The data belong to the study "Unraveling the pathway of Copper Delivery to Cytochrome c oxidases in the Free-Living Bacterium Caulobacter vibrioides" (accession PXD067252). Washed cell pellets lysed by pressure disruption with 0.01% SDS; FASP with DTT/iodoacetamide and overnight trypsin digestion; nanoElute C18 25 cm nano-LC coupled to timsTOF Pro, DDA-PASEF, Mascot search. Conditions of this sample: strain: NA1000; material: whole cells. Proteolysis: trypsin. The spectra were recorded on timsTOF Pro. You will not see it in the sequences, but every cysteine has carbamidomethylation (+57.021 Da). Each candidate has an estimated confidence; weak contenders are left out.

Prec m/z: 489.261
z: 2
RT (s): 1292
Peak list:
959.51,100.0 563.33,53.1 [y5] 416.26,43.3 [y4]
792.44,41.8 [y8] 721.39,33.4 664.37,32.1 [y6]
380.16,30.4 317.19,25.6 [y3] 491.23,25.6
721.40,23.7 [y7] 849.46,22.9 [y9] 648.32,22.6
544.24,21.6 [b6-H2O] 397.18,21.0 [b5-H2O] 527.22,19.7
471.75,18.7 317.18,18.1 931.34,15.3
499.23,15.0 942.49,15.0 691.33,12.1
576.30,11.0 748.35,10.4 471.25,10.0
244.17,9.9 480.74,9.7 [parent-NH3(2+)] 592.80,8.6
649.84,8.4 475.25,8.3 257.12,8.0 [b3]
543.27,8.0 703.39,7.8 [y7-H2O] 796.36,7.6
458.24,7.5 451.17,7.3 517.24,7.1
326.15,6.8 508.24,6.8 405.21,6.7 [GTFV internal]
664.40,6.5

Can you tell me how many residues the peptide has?
It has 10 residues.

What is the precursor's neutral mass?
Mass (neutral) 976.507 Da, computed as (m/z − 1.00728) × 2.

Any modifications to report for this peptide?
No.

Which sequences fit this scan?
QGAGTFVAAR (high)

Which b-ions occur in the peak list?
b3.

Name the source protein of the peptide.
GntR-family transcriptional regulator (CCNA_00570, A0A0H3C5S5), residues 130 to 139 (shared; other genes: 1).

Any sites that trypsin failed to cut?
No site was missed.